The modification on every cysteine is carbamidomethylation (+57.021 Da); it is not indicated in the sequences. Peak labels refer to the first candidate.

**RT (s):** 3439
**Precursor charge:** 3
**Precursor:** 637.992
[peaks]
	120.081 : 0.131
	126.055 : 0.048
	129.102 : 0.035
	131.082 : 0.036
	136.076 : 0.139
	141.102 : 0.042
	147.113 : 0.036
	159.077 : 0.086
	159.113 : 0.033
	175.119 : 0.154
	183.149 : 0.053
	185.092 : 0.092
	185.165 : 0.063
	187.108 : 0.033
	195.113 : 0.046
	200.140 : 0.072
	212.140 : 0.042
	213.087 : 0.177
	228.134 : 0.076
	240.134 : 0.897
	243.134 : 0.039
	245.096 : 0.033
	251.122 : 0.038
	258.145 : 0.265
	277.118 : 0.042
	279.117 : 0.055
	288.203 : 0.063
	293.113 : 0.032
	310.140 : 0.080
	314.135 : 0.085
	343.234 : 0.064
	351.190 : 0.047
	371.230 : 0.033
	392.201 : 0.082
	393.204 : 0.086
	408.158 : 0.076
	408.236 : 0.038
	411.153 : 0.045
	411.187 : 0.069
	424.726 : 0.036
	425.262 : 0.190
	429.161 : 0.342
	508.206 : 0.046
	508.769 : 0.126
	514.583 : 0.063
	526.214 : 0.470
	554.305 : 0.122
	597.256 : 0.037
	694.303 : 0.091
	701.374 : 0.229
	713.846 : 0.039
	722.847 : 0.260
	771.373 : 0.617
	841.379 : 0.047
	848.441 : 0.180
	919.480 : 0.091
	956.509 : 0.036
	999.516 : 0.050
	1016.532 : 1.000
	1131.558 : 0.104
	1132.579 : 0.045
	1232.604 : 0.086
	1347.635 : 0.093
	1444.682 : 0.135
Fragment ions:
F immonium: 120.08
a2: 131.08
b2: 159.08
int. SV-28: 159.11
y1: 175.12
int. PD-28: 185.09
int. SV: 187.11
int. PP: 195.11
int. PD: 213.09
b3-18: 240.13
b3: 258.15
int. FE: 277.12
y2: 288.20
int. PPD: 310.14
int. PDT: 314.14
a4: 343.23
y5(2+): 351.19
b4: 371.23
y3-17: 408.24
int. PPDT: 411.19
y6(2+): 424.73
y3: 425.26
int. PDTD: 429.16
y8(2+): 508.77
int. PPDTD: 526.21
y4: 554.31
int. PDTDPA: 597.26
y5: 701.37
y12-18(2+): 713.85
y12(2+): 722.85
y13(2+): 771.37
y6: 848.44
y7: 919.48
y8: 1016.53
y9: 1131.56
y10: 1232.60
y11: 1347.64
y12: 1444.68
Sequence: ASVLPPDTDPAFFEHLR (99%)
Mods: none | Chemical formula: C88H130N22O26 | Theoretical neutral mass: 1910.9527 Da | From protein: Nicotinate phosphoribosyltransferase (NAPRT, Q6XQN6) | Observed mass: 1910.954 Da

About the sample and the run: Organism(s): Homo sapiens. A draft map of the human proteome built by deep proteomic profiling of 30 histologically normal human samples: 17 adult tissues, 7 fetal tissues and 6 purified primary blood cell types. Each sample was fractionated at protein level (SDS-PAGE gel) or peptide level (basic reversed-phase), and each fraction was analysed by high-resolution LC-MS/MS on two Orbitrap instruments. The peptide ions were fragmented by HCD.